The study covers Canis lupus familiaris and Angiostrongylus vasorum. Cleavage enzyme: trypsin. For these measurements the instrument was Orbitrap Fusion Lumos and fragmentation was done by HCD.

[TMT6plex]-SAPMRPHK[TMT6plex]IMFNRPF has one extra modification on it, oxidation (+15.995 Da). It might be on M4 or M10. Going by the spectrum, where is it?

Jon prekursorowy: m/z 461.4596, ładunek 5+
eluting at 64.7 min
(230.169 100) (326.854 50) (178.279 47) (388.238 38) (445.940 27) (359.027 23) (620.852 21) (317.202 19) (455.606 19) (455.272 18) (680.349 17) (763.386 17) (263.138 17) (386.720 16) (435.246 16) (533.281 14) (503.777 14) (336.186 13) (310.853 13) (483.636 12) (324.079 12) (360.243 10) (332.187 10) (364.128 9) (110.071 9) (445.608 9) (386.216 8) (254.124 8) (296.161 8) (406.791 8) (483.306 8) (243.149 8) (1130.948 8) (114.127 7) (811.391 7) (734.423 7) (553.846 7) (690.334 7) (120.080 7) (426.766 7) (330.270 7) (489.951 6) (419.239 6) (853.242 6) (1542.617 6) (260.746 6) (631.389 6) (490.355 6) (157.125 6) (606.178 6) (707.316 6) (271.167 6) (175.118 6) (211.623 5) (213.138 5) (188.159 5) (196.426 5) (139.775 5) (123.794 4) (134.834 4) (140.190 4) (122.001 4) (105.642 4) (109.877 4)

The modified residue is M10: [TMT6plex]-SAPMRPHK[TMT6plex]IM[Oxidation]FNRPF. ion(s): b5²⁺ at 386.720, b6²⁺ at 435.246 and b8³⁺ at 455.272 | fits: M10 | does not fit: M4.

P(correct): 0.95
Matched peaks:
mz,ion
110.071,Imm-H
120.080,Imm-F
230.169,tag ion
263.138,y2
317.202,b1
336.186,b7³⁺
360.243,a2
386.720,b5²⁺
388.238,b2
419.239,y3
435.246,b6²⁺
455.272,b8³⁺
455.606,b8³⁺ isotope
503.777,b7²⁺
533.281,y4
680.349,y5
763.386,y6-CH4SO